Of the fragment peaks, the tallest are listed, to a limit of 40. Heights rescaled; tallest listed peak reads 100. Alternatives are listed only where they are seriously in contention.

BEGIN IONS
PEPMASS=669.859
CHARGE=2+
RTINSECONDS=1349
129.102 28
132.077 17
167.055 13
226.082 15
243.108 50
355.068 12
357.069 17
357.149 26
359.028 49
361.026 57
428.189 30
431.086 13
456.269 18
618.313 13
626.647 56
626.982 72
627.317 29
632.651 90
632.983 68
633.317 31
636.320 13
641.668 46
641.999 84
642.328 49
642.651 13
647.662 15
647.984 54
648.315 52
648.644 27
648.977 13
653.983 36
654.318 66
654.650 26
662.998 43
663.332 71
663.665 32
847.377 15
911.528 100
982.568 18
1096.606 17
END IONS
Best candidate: NQNAPPATRIEK 90%
Matched intensity: 20% | Cleavages seen: 3 of 11 | From protein: Myotubularin-related protein 13 (Sbf2, E9PXF8) | Position in protein: 512-523 | Taxon: Mus musculus
Fragment assignments: 911.528: y8, 456.269: y8²⁺, 982.568: y9, 1096.606: y10, 243.108: b2, 357.149: b3, 428.189: b4, 129.102: y1-H2O, 226.082: b2-NH3

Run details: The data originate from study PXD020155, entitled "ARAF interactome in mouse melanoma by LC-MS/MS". The origin of the sample is Mus musculus. Sample details: strain: NRAS-mutated mouse melanoma cells; material: cultured melanoma cells; medium: HAM F-12 with 10% fetal bovine serum; extract: anti-ARAF immunoprecipitation, on-bead tryptic digest. enzyme=trypsin. Instrument: Q Exactive HF-X; fragmentation: HCD.